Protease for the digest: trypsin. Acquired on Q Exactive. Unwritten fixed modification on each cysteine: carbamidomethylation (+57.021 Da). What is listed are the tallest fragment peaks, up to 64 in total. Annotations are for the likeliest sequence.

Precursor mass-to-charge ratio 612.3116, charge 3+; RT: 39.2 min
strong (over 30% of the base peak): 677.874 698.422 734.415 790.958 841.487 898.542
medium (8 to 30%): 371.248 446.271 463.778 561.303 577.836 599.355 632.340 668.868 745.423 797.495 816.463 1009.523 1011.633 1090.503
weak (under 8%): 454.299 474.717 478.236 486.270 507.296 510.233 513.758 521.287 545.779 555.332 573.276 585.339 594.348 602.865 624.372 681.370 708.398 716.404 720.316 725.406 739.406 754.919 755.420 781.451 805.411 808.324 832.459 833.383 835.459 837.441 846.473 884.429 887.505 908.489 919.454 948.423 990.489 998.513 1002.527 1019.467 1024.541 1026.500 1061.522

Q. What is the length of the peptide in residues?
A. Length: 17 residues.

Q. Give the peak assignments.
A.
446.271	y4+
474.717	b8++
510.233	b9++
561.303	y5+
573.276	b5+
632.340	y6+
720.316	b6+
745.423	y7+
816.463	y8+
884.429	b8-CH4SO+
887.505	y9+
948.423	b8+
1002.527	y10+
1019.467	b9+
1026.500	b10-CH4SO+
1090.503	b10+

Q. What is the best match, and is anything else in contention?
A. GRPFDM(+15.99)LDAALADTVAR 99%

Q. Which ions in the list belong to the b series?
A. b5, b6, b8, b9 and b10.